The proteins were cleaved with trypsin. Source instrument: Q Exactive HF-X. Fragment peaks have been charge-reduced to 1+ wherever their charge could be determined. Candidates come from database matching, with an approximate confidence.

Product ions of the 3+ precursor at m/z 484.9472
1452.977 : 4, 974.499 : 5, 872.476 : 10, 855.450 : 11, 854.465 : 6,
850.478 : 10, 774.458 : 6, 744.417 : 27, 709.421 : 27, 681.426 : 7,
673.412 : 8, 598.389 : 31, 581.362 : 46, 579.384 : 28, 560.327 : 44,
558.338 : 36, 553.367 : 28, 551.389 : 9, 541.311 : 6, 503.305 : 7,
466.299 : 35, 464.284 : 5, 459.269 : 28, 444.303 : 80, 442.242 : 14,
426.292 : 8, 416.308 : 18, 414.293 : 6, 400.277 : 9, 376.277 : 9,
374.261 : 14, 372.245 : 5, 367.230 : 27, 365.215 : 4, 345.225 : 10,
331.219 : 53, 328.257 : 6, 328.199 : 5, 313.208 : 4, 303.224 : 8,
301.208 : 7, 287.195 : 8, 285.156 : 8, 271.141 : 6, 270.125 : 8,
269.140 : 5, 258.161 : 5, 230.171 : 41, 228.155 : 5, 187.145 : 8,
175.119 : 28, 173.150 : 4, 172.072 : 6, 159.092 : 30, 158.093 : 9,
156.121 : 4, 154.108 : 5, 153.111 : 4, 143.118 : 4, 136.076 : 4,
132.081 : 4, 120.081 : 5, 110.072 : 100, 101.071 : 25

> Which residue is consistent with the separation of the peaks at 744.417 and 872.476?
The gap comes to 128.059. The residue that fits is glutamine (Q), residue mass 128.059.

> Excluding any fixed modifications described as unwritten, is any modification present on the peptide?
Yes, it is modified: a TMT 6/10/11-plex tag on the N-terminus.

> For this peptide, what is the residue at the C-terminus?
The residue is arginine (R).

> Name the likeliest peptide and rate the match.
[+229.1629]-TLHQWVNGIR [99%]

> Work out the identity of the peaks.
y1+ = 175.119; y3+ = 345.225; y4+ = 459.269; y5+ = 558.338; y6+ = 744.417; y7+ = 872.476; b1+ = 331.219; b2+ = 444.303; b3+ = 581.362; b4+ = 709.421; y1-NH3+ = 158.093; y3-NH3+ = 328.199; y4-NH3+ = 442.242; y5-NH3+ = 541.311; y7-NH3+ = 855.450; b2-H2O+ = 426.292; a1+ = 303.224; a2+ = 416.308; a3+ = 553.367; a4+ = 681.426; internal-NG = 172.072; internal-VNG = 271.141; internal-NGI = 285.156; imm(Q) = 101.071; imm(H) = 110.072; imm(W) = 159.092; intact tag = 230.171

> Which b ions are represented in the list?
b1, b2, b3 and b4.